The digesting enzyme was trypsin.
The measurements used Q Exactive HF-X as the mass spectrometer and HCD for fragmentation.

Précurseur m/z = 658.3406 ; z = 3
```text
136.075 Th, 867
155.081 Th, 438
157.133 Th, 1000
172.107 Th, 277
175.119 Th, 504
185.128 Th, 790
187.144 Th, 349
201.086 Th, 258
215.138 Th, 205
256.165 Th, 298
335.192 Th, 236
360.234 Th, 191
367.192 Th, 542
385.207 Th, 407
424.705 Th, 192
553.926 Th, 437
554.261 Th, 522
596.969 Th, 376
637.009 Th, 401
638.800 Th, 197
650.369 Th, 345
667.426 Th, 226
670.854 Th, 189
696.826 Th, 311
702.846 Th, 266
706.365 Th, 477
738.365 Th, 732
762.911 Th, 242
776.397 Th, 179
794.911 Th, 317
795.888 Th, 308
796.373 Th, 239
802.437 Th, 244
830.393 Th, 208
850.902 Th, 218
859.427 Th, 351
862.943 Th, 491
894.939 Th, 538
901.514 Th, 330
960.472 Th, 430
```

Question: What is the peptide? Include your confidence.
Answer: ALAEIAKAELDDTPM[+15.9949]RGR (prob. 0.99)

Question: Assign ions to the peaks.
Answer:
m/z 157.13: a2
m/z 185.13: b2
m/z 738.37: y13(2+)
m/z 367.19: y6(2+)
m/z 894.94: y16(2+)
m/z 175.12: y1
m/z 862.94: y16-CH4SO(2+)
m/z 706.37: y13-CH4SO(2+)
m/z 385.21: b4
m/z 637.01: parent-CH4SO(3+)
m/z 596.97: y16(3+)
m/z 859.43: y15(2+)
m/z 794.91: y14(2+)
m/z 256.17: b3
m/z 702.85: y12(2+)
m/z 201.09: AE internal
m/z 762.91: y14-CH4SO(2+)
m/z 335.19: y6-CH4SO(2+)
m/z 830.39: y7-H2O
m/z 638.80: y11(2+)
m/z 424.71: y7(2+)